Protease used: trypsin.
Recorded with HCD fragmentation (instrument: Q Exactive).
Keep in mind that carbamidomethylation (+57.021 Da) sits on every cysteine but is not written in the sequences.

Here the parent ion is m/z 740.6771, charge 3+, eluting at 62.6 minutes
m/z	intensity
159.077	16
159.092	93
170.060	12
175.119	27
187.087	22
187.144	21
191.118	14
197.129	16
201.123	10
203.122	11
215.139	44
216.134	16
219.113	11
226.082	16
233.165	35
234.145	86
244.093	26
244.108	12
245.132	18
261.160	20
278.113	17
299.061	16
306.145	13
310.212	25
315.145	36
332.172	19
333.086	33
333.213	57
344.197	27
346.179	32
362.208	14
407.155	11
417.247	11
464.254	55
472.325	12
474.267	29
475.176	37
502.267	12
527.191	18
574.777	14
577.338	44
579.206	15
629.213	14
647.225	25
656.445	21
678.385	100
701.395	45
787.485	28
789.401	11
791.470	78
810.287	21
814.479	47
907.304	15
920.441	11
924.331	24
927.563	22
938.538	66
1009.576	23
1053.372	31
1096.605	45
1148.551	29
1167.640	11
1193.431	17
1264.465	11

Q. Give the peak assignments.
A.
234.145 y2
333.213 y3
464.254 y4
577.338 y5
678.385 y6
791.470 y7
938.538 y8
1009.576 y9
1096.605 y10
1167.640 y11
315.145 b3
475.176 b4
647.225 b6
810.287 b7
924.331 b8
1053.372 b9
216.134 y2-H2O
629.213 b6-H2O
907.304 b8-NH3
1193.431 b11-H2O
1264.465 b12-H2O
159.077 int AS
187.144 int LT-CO
191.118 int AF-CO
197.129 int LT-H2O
215.139 int LT
219.113 int AF
226.082 int NE-H2O
233.165 int FL-CO
244.093 int NE
244.108 int GW
245.132 int LM
261.160 int FL
278.113 int YN
306.145 int SAF
333.086 int CGD
344.197 int LMV
346.179 int TLM
362.208 int FLT
407.155 int YNE
159.092 imm(W)

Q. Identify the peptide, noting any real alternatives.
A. AGWCGDYNEASAFLTLMVSK
Est. probability: 99%

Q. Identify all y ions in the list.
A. y2, y3, y4, y5, y6, y7, y8, y9, y10 and y11.

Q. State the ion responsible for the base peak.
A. mz=678.385; ion=y6; description=the last 6 residues (TLMVSK), charge 1+

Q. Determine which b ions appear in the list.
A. b3, b4, b6, b7, b8 and b9.